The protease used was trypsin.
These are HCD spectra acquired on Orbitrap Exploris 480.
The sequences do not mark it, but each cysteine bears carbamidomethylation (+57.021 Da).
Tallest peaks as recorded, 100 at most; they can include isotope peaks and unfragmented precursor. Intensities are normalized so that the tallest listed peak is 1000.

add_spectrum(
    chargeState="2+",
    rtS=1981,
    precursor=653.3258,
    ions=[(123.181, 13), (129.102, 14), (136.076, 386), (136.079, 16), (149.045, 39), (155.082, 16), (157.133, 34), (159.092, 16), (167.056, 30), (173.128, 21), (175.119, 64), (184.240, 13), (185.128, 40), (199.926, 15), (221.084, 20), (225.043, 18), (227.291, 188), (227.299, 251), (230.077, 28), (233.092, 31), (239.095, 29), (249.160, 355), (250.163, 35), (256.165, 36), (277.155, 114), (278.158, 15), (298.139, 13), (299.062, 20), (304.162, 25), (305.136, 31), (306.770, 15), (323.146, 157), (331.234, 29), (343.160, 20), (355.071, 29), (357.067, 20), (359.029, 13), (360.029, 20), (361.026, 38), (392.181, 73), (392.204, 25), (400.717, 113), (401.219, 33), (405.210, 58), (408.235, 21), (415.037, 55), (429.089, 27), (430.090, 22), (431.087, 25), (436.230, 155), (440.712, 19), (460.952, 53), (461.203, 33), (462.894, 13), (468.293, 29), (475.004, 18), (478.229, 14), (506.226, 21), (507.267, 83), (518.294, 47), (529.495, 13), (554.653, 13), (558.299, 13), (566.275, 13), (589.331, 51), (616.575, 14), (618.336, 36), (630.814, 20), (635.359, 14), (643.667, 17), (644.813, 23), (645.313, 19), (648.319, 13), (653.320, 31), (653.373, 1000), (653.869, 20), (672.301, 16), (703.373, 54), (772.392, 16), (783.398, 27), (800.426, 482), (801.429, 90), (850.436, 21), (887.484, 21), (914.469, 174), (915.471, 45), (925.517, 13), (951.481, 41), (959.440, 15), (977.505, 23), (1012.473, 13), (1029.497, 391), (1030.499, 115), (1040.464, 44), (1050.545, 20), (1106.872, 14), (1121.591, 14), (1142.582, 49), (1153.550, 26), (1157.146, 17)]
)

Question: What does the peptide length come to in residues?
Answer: Its length is 11 residues.

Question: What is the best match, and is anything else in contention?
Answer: YLDNPNALTER
How sure: confident
Next best: none

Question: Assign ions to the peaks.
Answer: 136.076 [immonium Y] | 157.133 [internal AL-CO] | 175.119 [y1] | 185.128 [internal AL] | 230.077 [internal DN] | 249.160 [a2] | 250.163 [a2+i] | 277.155 [b2] | 278.158 [b2+i] | 304.162 [y2] | 343.160 [internal LDN] | 392.181 [b3] | 392.204 [y7-NH3(2+)] | 400.717 [y7(2+)] | 401.219 [y7(2+)+i] | 405.210 [y3] | 478.229 [a4] | 506.226 [b4] | 518.294 [y4] | 589.331 [y5] | 644.813 [parent-NH3(2+)] | 645.313 [parent-NH3(2+)+i] | 703.373 [y6] | 783.398 [y7-NH3] | 800.426 [y7] | 801.429 [y7+i] | 914.469 [y8] | 915.471 [y8+i] | 1012.473 [y9-NH3] | 1029.497 [y9] | 1030.499 [y9+i] | 1142.582 [y10]